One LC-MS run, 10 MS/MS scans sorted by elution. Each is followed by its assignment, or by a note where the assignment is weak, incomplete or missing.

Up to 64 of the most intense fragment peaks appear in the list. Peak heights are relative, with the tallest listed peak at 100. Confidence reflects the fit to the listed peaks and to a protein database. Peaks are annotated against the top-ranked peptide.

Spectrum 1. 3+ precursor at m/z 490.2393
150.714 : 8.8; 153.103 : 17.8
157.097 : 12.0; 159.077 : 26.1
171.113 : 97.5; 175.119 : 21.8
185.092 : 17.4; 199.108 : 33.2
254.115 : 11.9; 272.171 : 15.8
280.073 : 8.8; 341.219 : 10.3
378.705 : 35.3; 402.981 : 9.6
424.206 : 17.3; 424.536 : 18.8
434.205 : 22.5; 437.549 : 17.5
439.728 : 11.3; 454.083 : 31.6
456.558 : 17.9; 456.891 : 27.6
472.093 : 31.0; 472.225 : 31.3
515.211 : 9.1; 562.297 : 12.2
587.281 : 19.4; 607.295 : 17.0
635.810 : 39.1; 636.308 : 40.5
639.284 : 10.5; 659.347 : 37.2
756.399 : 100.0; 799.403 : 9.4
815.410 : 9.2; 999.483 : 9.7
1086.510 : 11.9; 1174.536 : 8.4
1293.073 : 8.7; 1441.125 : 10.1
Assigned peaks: [(175.119, "y1"), (434.205, "y4"), (562.297, "y5"), (659.347, "y6"), (756.399, "y7"), (378.705, "y7++"), (999.483, "y9"), (1086.510, "y10"), (587.281, "y11++"), (635.810, "y12++"), (424.206, "y12+++"), (456.558, "y13+++"), (199.108, "b2"), (639.284, "b13-NH3++"), (171.113, "a2"), (157.097, "internal PS-CO"), (185.092, "internal PS"), (515.211, "internal PSSGE[Carbamidomethyl]"), (456.891, "y13+++ isotope"), (636.308, "y12++ isotope")]
Interpretation: TPPSSGE[Carbamidomethyl]PPKSGDR
Confidence in the match: moderate
Measured neutral mass: 1467.696 Da

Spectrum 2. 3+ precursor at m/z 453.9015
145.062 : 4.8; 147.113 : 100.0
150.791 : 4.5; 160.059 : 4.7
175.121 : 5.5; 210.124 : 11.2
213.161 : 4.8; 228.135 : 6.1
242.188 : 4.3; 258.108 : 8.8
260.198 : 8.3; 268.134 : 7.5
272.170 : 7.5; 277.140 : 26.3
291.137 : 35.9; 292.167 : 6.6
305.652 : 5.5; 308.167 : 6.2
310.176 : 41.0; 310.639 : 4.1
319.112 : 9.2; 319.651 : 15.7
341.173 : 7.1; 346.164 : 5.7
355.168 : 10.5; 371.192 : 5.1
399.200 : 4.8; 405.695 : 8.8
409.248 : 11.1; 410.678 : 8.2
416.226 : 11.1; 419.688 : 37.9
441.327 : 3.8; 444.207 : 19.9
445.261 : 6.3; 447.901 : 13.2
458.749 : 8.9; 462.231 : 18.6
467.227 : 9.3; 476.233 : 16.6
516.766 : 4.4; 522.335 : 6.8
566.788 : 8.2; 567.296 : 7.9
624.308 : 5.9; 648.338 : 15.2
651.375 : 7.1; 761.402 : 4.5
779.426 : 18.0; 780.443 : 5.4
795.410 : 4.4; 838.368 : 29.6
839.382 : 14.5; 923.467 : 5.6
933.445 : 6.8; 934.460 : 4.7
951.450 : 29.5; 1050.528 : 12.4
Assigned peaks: [(147.113, "y1"), (310.176, "y2"), (409.248, "y3"), (522.335, "y4"), (651.375, "y5"), (779.426, "y7"), (458.749, "y8++"), (566.788, "y10++"), (228.135, "b2"), (444.207, "b4"), (291.137, "b5++"), (319.651, "b6++"), (355.168, "b7++"), (838.368, "b8"), (419.688, "b8++"), (951.450, "b9"), (476.233, "b9++"), (1050.528, "b10"), (292.167, "y2-H2O"), (210.124, "b2-H2O"), (310.639, "b6-H2O++"), (346.164, "b7-H2O++"), (410.678, "b8-H2O++"), (933.445, "b9-H2O"), (467.227, "b9-H2O++"), (516.766, "b10-H2O++"), (447.901, "precursor-H2O+++"), (213.161, "internal IV"), (258.108, "internal GAE"), (371.192, "internal GAEI")]
Interpretation: [Formyl]-AKTDHGAEIVYK
Confidence in the match: strong
Chemical formula: C60H94N16O20
Backbone bonds with an ion: 9 of 11
Measured neutral mass: 1358.683 Da
Order not fixed by the main ion series: A1-K2, T3-D4

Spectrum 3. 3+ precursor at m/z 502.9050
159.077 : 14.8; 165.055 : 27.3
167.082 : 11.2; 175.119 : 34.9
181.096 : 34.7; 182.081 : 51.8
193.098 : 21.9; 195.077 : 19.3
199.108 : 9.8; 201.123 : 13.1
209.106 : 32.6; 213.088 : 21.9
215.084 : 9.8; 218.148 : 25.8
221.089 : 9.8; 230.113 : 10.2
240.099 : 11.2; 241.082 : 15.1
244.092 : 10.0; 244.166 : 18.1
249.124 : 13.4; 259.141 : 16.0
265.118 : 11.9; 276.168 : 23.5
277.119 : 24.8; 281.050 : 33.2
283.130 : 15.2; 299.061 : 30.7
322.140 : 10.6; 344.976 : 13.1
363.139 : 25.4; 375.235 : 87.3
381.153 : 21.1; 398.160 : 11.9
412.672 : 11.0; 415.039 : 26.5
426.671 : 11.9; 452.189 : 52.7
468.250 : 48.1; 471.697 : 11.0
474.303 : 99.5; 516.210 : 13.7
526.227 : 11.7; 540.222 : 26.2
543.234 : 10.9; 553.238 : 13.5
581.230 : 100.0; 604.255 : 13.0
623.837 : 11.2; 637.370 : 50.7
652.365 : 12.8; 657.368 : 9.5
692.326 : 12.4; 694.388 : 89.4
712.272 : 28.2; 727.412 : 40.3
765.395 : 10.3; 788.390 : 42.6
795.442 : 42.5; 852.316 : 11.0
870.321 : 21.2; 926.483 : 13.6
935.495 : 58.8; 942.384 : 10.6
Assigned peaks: [(175.119, "y1"), (276.168, "y2"), (375.235, "y3"), (474.303, "y4"), (637.370, "y5"), (694.388, "y6"), (795.442, "y7"), (926.483, "y8"), (209.106, "b2"), (381.153, "b3"), (452.189, "b4"), (581.230, "b5"), (712.272, "b6"), (259.141, "y2-NH3"), (363.139, "b3-H2O"), (398.160, "b7-H2O++"), (426.671, "b8-H2O++"), (553.238, "a5"), (159.077, "internal TG"), (201.123, "internal VT"), (244.092, "internal AD[Carbamidomethyl]"), (322.140, "internal TGY")]
Interpretation: HAD[Carbamidomethyl]AEMTGYVVTR
Confidence in the match: weak
Next best: [Carbamidomethyl]-HADAEMTGYVVTR - very weak; H[Carbamidomethyl]ADAEMTGYVVTR - very weak
Localization is not certain.
Measured neutral mass: 1505.693 Da

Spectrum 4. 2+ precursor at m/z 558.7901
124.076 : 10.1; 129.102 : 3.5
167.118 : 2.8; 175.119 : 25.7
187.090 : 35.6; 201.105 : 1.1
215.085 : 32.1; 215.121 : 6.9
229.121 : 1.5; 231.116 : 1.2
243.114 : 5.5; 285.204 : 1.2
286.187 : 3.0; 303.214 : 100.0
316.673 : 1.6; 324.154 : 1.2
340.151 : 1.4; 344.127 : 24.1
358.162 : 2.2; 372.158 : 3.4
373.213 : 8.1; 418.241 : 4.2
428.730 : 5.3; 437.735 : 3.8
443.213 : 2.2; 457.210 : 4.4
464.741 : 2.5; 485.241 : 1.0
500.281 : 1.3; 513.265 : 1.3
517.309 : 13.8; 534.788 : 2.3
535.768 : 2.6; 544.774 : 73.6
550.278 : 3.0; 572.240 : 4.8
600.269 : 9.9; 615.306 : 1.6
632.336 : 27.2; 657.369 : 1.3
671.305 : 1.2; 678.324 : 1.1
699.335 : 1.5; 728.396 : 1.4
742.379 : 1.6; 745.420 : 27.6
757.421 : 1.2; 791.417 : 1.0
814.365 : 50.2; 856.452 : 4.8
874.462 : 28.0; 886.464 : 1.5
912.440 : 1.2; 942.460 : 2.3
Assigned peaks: -
Interpretation: none found
Measured neutral mass: 1115.566 Da

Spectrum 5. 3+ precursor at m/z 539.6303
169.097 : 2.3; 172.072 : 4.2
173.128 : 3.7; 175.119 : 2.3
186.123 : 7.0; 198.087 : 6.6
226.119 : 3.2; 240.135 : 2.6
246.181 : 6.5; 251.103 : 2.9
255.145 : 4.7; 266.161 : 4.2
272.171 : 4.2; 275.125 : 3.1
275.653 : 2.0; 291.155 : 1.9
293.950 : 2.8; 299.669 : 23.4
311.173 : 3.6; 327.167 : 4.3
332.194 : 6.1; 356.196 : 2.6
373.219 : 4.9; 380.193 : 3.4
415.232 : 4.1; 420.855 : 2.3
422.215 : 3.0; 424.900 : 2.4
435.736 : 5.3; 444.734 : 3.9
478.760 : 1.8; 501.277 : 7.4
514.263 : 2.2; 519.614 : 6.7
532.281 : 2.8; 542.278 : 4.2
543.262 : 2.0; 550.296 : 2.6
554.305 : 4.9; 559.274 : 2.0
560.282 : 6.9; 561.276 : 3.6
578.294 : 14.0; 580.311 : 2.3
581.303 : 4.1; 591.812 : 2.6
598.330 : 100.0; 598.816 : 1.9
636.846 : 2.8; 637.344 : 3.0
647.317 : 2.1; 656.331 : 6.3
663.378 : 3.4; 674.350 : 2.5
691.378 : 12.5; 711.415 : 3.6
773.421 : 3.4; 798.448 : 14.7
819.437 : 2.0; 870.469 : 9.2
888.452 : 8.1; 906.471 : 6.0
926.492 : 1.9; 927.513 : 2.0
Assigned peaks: [(175.119, "y1"), (272.171, "y2"), (373.219, "y3"), (501.277, "y4"), (598.330, "y5"), (299.669, "y5++"), (711.415, "y6"), (798.448, "y7"), (773.421, "y13++"), (415.232, "b4"), (578.294, "b5"), (691.378, "b6"), (819.437, "b7"), (906.471, "b8"), (255.145, "y2-NH3"), (356.196, "y3-NH3"), (581.303, "y5-NH3"), (291.155, "y5-NH3++"), (311.173, "b3-NH3"), (560.282, "b5-H2O"), (674.350, "b6-NH3"), (888.452, "b8-H2O"), (444.734, "b8-H2O++"), (550.296, "b10-NH3++"), (663.378, "a6"), (226.119, "internal PQ"), (251.103, "internal SY"), (327.167, "internal PQT")]
Interpretation: AAK[Carbamidomethyl]SYIQSLPQTPR
Confidence in the match: weak
Next best: [Carbamidomethyl]-AAKSYIQSLPQTPR - very weak
Localization is not certain.
Measured neutral mass: 1615.869 Da

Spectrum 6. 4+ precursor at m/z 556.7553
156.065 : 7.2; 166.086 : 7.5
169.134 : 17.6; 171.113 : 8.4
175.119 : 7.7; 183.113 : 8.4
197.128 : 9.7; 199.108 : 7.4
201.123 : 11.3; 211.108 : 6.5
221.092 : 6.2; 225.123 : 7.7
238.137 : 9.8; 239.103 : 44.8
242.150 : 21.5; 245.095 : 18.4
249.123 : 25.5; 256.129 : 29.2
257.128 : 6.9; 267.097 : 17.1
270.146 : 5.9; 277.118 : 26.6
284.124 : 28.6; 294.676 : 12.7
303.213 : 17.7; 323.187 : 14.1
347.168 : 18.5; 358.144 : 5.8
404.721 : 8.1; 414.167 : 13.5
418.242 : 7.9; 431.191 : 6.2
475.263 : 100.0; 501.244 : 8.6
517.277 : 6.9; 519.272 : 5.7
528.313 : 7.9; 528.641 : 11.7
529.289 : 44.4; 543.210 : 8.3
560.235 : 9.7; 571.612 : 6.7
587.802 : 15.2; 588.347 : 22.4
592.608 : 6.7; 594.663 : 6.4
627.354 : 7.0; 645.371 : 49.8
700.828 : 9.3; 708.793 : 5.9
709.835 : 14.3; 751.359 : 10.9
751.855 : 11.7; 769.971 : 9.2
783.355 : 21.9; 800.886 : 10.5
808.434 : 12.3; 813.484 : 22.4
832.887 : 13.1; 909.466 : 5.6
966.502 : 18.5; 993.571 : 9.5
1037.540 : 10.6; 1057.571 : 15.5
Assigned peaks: [(303.213, "y2"), (418.242, "y3"), (475.263, "y4"), (238.137, "y4++"), (588.347, "y5"), (294.676, "y5++"), (645.371, "y6"), (323.187, "y6++"), (808.434, "y7"), (404.721, "y7++"), (270.146, "y7+++"), (909.466, "y8"), (966.502, "y9"), (1037.540, "y10"), (519.272, "y10++"), (587.802, "y11++"), (709.835, "y13++"), (783.355, "y14++"), (832.887, "y15++"), (284.124, "b2"), (431.191, "b3"), (560.235, "b4"), (708.793, "b12++"), (627.354, "y6-H2O"), (700.828, "y13-H2O++"), (751.359, "y14-CH4SO++"), (800.886, "y15-CH4SO++"), (267.097, "b2-NH3"), (414.167, "b3-NH3"), (543.210, "b4-NH3"), (256.129, "a2"), (171.113, "internal GL"), (221.092, "internal YG"), (249.123, "internal EF-CO"), (277.118, "internal EF"), (751.855, "y14-CH4SO++ isotope")]
Interpretation: [Delta:H(2)C(2)]-QEFEVM[Oxidation]EDHAGTYGLGDRK
Confidence in the match: moderate
Measured neutral mass: 2222.992 Da

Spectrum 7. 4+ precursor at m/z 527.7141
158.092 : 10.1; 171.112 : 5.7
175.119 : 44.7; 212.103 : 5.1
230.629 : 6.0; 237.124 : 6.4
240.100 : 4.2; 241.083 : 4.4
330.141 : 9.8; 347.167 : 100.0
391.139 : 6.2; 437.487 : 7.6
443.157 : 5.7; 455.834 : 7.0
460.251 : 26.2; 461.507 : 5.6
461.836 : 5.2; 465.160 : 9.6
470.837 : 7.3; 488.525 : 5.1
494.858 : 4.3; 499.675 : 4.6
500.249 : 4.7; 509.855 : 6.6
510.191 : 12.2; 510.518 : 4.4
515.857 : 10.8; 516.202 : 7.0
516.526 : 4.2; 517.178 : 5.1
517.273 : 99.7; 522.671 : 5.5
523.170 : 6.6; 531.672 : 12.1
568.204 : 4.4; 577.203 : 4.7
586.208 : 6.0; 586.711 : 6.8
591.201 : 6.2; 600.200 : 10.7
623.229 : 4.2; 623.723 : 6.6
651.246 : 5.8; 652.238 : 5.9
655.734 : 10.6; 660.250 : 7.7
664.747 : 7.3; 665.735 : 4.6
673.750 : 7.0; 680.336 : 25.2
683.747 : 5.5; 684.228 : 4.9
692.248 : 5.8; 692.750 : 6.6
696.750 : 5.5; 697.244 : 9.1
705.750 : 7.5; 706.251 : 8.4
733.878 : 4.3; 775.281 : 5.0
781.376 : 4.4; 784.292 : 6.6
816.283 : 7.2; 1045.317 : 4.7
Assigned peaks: [(175.119, "y1"), (347.167, "y3"), (460.251, "y4"), (230.629, "y4++"), (517.273, "y5"), (680.336, "y6"), (781.376, "y7"), (600.200, "b9++"), (158.092, "y1-NH3"), (330.141, "y3-NH3"), (500.249, "y5-NH3"), (240.100, "b2-H2O"), (241.083, "b2-NH3"), (1045.317, "b8-NH3"), (591.201, "b9-H2O++"), (705.750, "b12-H2O++"), (816.283, "b14-NH3++"), (171.112, "internal GL"), (706.251, "b12-H2O++ isotope")]
Interpretation: QEFEVM[Oxidation]EDHAGTYGLGDR with a calcium ion in place of two protons (+37.947 Da) (unlocalised)
Confidence in the match: weak
Measured neutral mass: 2106.827 Da

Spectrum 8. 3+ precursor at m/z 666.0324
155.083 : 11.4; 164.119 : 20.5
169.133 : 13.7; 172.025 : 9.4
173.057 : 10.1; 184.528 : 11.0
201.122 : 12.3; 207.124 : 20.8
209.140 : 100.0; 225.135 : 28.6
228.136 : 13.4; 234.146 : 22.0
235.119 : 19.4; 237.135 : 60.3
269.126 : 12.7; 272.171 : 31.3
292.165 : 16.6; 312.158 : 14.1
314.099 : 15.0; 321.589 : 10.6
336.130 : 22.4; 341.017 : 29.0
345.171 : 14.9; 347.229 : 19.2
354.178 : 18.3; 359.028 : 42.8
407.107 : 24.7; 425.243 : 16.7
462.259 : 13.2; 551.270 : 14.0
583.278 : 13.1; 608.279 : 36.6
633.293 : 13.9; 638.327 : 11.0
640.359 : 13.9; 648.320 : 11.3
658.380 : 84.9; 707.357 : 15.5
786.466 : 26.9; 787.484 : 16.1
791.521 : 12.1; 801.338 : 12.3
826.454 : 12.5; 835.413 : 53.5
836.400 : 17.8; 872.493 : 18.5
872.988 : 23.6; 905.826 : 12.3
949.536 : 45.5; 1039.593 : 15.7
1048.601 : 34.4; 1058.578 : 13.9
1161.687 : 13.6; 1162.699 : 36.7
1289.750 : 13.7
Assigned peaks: [(234.146, "y2"), (347.229, "y3"), (462.259, "y4"), (658.380, "y6"), (786.466, "y7"), (949.536, "y8"), (1048.601, "y9"), (1161.687, "y10"), (1289.750, "y11"), (237.135, "b2"), (608.279, "b7"), (707.357, "b8"), (354.178, "b8++"), (835.413, "b9"), (640.359, "y6-H2O"), (345.171, "b8-H2O++"), (872.988, "b17-H2O++"), (209.140, "a2"), (201.122, "internal LS"), (228.136, "internal VQ"), (292.165, "internal YK"), (312.158, "internal PVD"), (425.243, "internal PVDL")]
Interpretation: HVP[Oxidation]GGGSVQIVYKPVDLSK
Confidence in the match: moderate
Measured neutral mass: 1995.075 Da

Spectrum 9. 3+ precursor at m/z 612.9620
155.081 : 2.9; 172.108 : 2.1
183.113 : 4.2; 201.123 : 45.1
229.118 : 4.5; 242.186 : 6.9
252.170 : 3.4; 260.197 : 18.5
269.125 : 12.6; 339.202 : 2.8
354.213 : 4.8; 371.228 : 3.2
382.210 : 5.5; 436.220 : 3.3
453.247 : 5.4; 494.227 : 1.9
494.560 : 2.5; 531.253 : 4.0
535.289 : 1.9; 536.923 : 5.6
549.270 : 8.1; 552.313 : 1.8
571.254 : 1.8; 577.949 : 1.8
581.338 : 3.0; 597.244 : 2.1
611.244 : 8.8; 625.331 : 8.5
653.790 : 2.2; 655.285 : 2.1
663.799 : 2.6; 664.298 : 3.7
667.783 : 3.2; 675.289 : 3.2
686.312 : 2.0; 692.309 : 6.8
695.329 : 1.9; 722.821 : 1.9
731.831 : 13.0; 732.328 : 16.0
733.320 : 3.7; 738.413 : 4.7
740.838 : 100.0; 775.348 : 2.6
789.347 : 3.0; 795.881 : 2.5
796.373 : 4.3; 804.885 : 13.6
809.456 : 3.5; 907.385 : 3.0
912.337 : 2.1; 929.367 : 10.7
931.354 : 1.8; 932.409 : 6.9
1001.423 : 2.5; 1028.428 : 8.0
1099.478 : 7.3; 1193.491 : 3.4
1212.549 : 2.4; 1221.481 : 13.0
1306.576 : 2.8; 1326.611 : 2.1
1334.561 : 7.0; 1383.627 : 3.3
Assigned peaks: [(260.197, "y2"), (549.270, "y4"), (664.298, "y5"), (929.367, "y7"), (1028.428, "y8"), (1099.478, "y9"), (1212.549, "y10"), (1326.611, "y11"), (663.799, "y11++"), (1383.627, "y12"), (692.309, "y12++"), (740.838, "y13++"), (494.227, "y13+++"), (804.885, "y14++"), (536.923, "y14+++"), (229.118, "b2"), (625.331, "b6"), (738.413, "b7"), (809.456, "b8"), (789.347, "b14++"), (242.186, "y2-H2O"), (371.228, "y3-H2O"), (531.253, "y4-H2O"), (912.337, "y7-NH3"), (655.285, "y11-NH3++"), (731.831, "y13-H2O++"), (732.328, "y13-NH3++"), (795.881, "y14-H2O++"), (796.373, "y14-NH3++"), (339.202, "b3-H2O"), (201.123, "a2"), (155.081, "internal PG"), (269.125, "internal PGN"), (382.210, "internal PGNL"), (453.247, "internal PGNLA"), (552.313, "internal PGNLAV"), (494.560, "y13+++ isotope")]
Interpretation: DLKPGNLAVNEDC[Carbamidomethyl]ELK, carrying a sodium ion in place of a proton (+21.982 Da) at an undetermined site
Confidence in the match: strong
Measured neutral mass: 1835.864 Da

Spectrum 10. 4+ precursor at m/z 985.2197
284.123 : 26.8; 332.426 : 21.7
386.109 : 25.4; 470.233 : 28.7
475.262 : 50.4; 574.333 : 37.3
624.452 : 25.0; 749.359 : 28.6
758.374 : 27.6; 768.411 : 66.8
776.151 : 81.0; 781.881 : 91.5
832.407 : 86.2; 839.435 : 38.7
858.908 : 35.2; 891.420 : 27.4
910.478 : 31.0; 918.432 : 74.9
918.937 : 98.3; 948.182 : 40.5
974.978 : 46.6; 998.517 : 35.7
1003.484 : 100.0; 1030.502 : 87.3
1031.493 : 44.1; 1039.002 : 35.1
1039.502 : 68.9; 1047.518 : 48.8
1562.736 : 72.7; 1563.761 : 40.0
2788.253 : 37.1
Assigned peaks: [(475.262, "y4"), (574.333, "y5"), (768.411, "y7"), (839.435, "y8"), (910.478, "y9"), (1562.736, "y15"), (781.881, "y15++"), (832.407, "y16++"), (918.432, "y18++"), (974.978, "y19++"), (1003.484, "y20++"), (1039.002, "y21++"), (470.233, "b5"), (1047.518, "b10"), (1030.502, "b10-NH3"), (284.123, "internal PEG"), (918.937, "y18++ isotope"), (1039.502, "y21++ isotope")]
Interpretation: QAAAQPHTEIPEGTTAEEAGIGDTPS[Dehydrated]LEDEAAGHVTQAR
Confidence in the match: very weak
Next best: QAAAQPHTEIPEGTTAEEAGIGDTPSLE[Dehydrated]DEAAGHVTQAR - very weak; QAAAQPHTEIPEGTTAEEAGIGDTPSLEDE[Dehydrated]AAGHVTQAR - very weak; QAAAQPHTEIPEGTTAEEAGIGDTPSLED[Dehydrated]EAAGHVTQAR - very weak
Localization is not certain.
Measured neutral mass: 3936.850 Da

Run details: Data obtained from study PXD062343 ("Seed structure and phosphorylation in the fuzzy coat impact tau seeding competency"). Source species: Homo sapiens. The proteins underwent trypsin digestion. Fragment spectra were generated by HCD and measured on Orbitrap Exploris 480.